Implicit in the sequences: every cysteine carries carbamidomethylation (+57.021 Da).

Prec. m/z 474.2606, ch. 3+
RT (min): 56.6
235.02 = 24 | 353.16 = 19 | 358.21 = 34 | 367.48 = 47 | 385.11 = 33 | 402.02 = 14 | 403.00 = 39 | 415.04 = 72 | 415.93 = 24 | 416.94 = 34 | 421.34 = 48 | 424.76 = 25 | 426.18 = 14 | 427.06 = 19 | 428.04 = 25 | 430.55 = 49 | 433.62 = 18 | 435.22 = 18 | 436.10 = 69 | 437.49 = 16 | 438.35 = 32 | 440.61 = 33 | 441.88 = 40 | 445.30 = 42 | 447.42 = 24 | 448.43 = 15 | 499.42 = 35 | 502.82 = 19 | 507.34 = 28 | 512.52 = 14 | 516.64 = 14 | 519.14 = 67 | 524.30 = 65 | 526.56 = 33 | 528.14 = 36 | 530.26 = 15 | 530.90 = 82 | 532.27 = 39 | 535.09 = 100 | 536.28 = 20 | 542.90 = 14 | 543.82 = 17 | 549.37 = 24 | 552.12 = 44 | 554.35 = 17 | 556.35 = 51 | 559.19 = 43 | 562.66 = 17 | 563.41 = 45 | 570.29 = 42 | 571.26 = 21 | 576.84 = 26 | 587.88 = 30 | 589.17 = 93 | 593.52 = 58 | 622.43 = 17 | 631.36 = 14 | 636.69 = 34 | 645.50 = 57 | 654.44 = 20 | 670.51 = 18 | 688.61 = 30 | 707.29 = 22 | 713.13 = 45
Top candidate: [Delta:H(2)C(2)]-DKDGKYVSKELI (85%)
PTMs: an acetaldehyde adduct on the N-terminus
Calculated mass: 1419.7609 Da
Precursor error: -0.7 ppm
Bond coverage: 5 of 11
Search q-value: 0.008
Source protein: Phosphoglycerate mutase (gpm1, P36623)
Location: 198-209
Protein's organism: Schizosaccharomyces pombe
Annotated peaks: 385.11 is b3+ | 426.18 is y7++ | 519.14 is y9++ | 524.30 is b9++ | 570.29 is b5+ | 589.17 is y5+ | 645.50 is b11++

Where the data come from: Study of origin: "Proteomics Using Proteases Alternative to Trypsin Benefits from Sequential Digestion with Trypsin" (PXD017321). Origin (species): Schizosaccharomyces pombe OY26. The instrument in this experiment was LTQ Orbitrap Elite; ions were fragmented by CID. Fragment tolerance: 0.5 m/z.